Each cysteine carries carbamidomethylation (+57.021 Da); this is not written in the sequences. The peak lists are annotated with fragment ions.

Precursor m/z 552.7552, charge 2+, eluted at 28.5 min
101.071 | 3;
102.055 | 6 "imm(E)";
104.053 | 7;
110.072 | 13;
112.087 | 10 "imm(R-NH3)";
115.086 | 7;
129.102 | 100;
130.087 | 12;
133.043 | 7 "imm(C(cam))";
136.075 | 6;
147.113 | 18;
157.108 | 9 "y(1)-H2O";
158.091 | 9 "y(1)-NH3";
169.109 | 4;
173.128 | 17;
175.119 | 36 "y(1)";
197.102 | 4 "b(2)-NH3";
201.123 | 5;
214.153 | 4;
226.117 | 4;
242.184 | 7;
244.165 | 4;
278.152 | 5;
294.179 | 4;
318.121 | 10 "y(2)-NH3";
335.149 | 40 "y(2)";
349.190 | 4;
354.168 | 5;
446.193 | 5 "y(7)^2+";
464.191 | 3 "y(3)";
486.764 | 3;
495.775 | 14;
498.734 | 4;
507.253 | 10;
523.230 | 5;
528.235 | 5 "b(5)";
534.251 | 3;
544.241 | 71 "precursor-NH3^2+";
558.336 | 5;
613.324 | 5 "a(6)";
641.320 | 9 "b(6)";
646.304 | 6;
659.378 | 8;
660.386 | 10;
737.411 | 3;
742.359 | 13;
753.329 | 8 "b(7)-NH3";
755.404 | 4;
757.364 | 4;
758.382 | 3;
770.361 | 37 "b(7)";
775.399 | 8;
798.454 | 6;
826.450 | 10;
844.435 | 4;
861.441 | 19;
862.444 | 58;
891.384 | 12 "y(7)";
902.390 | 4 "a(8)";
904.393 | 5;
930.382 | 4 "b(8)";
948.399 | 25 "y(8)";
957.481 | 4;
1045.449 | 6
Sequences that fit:
* RGPGCLECR, probability 0.99
Elemental formula: C42H73N17O14S2
Calculated mass: 1103.4964 Da
Error: -0.5 ppm
Bond coverage: 6 of 8
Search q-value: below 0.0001
Source protein: IQ motif and SEC7 domain-containing protein 2 (Iqsec2, Q5DU25)
Position in protein: 564-572
Species: Mus musculus
Observed mass: 1103.496 Da
Residues the ladder does not order: P3-C5

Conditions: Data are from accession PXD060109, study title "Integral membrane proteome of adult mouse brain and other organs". The sample analysed here came from Mus musculus. Conditions of this sample: genotype: wild type; material: forebrain; extract: integral membrane fraction (carbonate-extracted); time: adult. Digestion enzyme: trypsin.